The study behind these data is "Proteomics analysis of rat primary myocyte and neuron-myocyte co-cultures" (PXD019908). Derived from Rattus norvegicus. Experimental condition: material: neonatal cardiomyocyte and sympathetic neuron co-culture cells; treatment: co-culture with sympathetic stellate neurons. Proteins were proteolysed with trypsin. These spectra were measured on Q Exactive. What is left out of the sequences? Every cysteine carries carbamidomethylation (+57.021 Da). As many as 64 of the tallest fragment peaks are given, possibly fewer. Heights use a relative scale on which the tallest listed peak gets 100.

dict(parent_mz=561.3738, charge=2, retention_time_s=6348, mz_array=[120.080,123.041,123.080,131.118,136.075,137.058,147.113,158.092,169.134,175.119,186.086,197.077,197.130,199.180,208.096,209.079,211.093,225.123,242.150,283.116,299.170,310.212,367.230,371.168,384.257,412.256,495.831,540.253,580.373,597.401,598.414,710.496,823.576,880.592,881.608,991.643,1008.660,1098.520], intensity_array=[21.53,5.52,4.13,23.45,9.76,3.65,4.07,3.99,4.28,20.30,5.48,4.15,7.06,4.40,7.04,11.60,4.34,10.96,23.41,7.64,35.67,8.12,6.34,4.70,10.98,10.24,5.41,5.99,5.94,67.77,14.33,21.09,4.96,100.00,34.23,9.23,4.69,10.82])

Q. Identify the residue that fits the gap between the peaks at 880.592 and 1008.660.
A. The gap amounts to 128.068; the matching residue is glutamine (Q) at residue mass 128.059.

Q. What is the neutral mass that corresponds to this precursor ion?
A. 1120.733 Da [(m/z − 1.00728) × 2].

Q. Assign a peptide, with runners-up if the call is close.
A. IQGLIPVLLR
Confidence: 99%

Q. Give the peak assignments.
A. y1-NH3 = 158.09 | internal PV-CO = 169.13 | y1 = 175.12 | internal QG = 186.09 | internal PV = 197.13 | b2-NH3 = 225.12 | b2 = 242.15 | b3 = 299.17 | internal IPV = 310.21 | y3-NH3 = 384.26 | b4 = 412.26 | y5-NH3 = 580.37 | y5 = 597.40 | y6 = 710.50 | y7 = 823.58 | y8 = 880.59 | y9-NH3 = 991.64 | y9 = 1008.66